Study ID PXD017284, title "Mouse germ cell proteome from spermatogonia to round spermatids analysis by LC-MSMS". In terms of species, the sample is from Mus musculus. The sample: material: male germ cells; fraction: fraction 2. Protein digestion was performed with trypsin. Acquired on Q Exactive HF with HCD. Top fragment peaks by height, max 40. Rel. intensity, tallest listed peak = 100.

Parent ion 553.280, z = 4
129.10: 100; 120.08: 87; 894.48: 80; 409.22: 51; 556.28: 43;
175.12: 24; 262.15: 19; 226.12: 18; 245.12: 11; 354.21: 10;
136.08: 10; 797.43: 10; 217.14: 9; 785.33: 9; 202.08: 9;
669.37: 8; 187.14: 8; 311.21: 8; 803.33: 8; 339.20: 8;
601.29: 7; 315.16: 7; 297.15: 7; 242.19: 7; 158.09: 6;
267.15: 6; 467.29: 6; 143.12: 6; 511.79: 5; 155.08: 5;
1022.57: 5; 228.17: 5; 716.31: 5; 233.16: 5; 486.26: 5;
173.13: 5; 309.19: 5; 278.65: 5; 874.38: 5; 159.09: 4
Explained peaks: y1 = 175.12 | y2 = 262.15 | y3 = 409.22 | y4 = 556.28 | y4^2+ = 278.65 | y5 = 669.37 | y7 = 797.43 | y8 = 894.48 | y9 = 1022.57 | y9^2+ = 511.79 | b2 = 228.17 | b4 = 486.26 | b6 = 716.31 | b7 = 803.33 | b8 = 874.38 | y1-17 = 158.09 | y2-17 = 245.12 | b3-18 = 339.20 | b7-18 = 785.33 | internal PG = 155.08 | internal NS = 202.08 | internal PGA = 226.12 | internal LK = 242.19 | internal NSL-18 = 297.15 | internal NSL = 315.16 | internal KPGA = 354.21 | immonium F = 120.08
Possible identities:
- VKEEDDSANSLKPGALFFSR	0.98
Modified residues: none; Formula: C97H152N26O33; Calculated monoisotopic mass: 2209.1015 Da; Explained intensity: 72%; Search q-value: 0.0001; Taxon: Mus musculus; Residues the ladder does not order: V1-K2, N9-L11, G14-A15